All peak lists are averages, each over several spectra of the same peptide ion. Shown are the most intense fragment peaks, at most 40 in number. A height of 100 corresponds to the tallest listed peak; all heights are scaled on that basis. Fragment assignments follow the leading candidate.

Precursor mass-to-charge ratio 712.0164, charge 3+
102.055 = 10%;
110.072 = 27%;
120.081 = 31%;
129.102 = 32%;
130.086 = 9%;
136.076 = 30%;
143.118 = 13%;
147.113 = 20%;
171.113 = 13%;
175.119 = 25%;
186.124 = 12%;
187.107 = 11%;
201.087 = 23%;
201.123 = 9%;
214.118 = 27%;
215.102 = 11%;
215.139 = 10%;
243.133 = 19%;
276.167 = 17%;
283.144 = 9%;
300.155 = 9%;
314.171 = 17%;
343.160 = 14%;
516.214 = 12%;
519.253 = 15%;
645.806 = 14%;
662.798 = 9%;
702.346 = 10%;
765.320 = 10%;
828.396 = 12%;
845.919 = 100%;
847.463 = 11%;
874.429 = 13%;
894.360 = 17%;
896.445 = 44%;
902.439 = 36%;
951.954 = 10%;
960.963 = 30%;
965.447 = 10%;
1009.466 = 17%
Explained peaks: y1 +R 175.119; y2 +T 276.167; y4 +NE 519.253; y6 +MD 765.320; y7 +E 894.360; y8^2+ +H 516.214; y11^2+ +PPV 662.798; y14^2+ +PLR 845.919; y15^2+ +T 896.445; y16^2+ +E 960.963; b2 +(carb)-GL 214.118; b3 +E 343.160; y16-H2O^2+ 951.954; a2 186.124; internal LE-CO 215.139; internal LE 243.133; immonium E 102.055; immonium H 110.072
Peptide matches:
1. (carb)-GLETPLRPPVHEMDNETR (near certain, 99%)
Modifications: carbamylation on the N-terminus | Elemental formula: C89H144N28O31S | Matched intensity: 53% | Order taken from the database: G1-L2, P5-R7, P8-V10, M13-D14, N15-E16

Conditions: The sample material stems from Escherichia coli. Fragmentation mode: HCD.